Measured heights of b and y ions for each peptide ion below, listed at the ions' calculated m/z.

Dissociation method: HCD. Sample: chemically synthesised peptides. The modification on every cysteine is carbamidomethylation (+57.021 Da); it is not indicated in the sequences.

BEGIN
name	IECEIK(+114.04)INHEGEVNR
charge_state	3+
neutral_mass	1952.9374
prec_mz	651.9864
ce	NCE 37
m/z	相対強度	帰属
175.119	360	y1
243.134	460	b2
289.162	90	y2
388.230	220	y3
403.165	250	b3
477.723	130	y8²⁺
517.273	80	y4
534.265	80	y9²⁺
574.294	739	y5
655.334	559	y10²⁺
703.337	729	y6
711.876	180	y11²⁺
776.397	140	y12²⁺
840.396	609	y7
856.413	140	y13²⁺
954.439	999	y8
1067.523	669	y9
1309.661	260	y10
1422.745	130	y11
END

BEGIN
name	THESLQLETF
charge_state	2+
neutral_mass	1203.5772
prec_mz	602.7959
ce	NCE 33
m/z	相対強度	帰属
166.086	719	y1
239.114	350	b2
267.134	799	y2
284.640	20	b5²⁺
348.669	120	b6²⁺
368.156	260	b3
405.211	40	b7²⁺
455.188	200	b4
469.733	30	b8²⁺
520.256	60	b9²⁺
568.273	330	b5
696.331	999	b6
809.415	490	b7
938.458	360	b8
1039.505	50	b9
END

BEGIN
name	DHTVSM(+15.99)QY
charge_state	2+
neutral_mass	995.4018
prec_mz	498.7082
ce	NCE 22
m/z	相対強度	帰属
182.081	951	y1
253.093	145	b2
310.140	387	y2
344.142	177	b6²⁺
354.141	81	b3
408.171	741	b7²⁺
453.209	370	b4
457.175	97	y3
540.241	306	b5
544.207	129	y4
687.277	758	b6
744.323	32	y6
815.335	999	b7
END

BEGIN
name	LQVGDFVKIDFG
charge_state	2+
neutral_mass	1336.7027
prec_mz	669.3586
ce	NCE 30
m/z	相対強度	帰属
223.108	130	y2
242.150	999	b2
338.135	20	y3
341.218	100	b3
513.267	20	b5
558.308	30	b10²⁺
579.314	210	y5
612.817	20	y11²⁺
678.382	70	y6
825.451	70	y7
887.499	20	b8
940.477	40	y8
997.499	210	y9
1000.583	30	b9
1096.567	320	y10
1115.609	60	b10
END

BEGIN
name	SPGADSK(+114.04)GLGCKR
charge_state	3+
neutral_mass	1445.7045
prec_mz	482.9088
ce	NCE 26
m/z	相対強度	帰属
175.119	11	y1
185.092	126	b2
242.114	32	b3
260.637	11	y4²⁺
313.151	32	b4
317.179	11	y5²⁺
345.689	21	y6²⁺
428.178	11	b5
463.245	11	y3
464.230	11	b9²⁺
510.274	84	y8²⁺
520.266	53	y4
567.788	158	y9²⁺
603.306	116	y10²⁺
631.817	999	y11²⁺
680.344	74	y12²⁺
690.372	42	y6
757.348	11	b7
END